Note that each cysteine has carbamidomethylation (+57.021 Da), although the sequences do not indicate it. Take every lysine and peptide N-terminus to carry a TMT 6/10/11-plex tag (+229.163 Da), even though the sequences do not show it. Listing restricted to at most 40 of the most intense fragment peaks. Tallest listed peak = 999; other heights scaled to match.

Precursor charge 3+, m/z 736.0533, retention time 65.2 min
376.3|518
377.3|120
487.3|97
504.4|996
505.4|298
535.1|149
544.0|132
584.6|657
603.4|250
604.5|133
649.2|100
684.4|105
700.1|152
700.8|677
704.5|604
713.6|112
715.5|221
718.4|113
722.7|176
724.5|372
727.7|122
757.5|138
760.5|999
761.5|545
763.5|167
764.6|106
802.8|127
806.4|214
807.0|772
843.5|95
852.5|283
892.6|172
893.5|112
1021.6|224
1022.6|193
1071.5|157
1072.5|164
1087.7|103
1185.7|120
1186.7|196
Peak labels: 376.3 (y1), 504.4 (y2), 603.4 (y3), 763.5 (y4), 892.6 (y5), 1021.6 (y6), 760.5 (b5), 544.0 (b9^2+), 1185.7 (b10), 722.7 (b12^2+), 487.3 (y2-NH3), 584.6 (b10-H2O^2+), 713.6 (b12-H2O^2+), 377.3 (y1 isotope), 505.4 (y2 isotope), 604.5 (y3 isotope), 761.5 (b5 isotope), 764.6 (y4 isotope), 893.5 (y5 isotope)
Interpretation: QSTDVPAGTVEECVQK
Probability correct: 0.90
Alternative assignments: none
Modified residues: only the fixed ones; Elemental formula: C87[13C]8H158N22[15N]2O33S; Monoisotopic mass: 2205.1353 Da; Intensity explained: 54%; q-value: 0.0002; Source protein: DnaJ homolog subfamily C member 24 (DNAJC24, Q6P3W2); Taxon: Homo sapiens; Order not fixed by the main ion series: Q1-V5, P6-T9

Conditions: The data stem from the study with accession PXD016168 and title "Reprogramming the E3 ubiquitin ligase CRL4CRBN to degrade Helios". The biological material was derived from Homo sapiens. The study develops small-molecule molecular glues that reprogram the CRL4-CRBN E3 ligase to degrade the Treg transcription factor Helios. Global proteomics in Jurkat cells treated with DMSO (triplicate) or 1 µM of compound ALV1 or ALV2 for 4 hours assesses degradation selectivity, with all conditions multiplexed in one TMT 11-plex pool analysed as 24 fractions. Sample details: run type: fraction series; strain: Jurkat; material: cells; health: T-cell acute lymphoblastic leukemia cell line; time: 4 hours; tmt channels: vehicle (DMSO) x3, ALV1 1 µM, ALV2 1 µM; fraction: 18. The proteins had been digested by trypsin. Acquired on Orbitrap Fusion Lumos with CID. Low-resolution MS/MS; allow 0.5 m/z on fragment masses.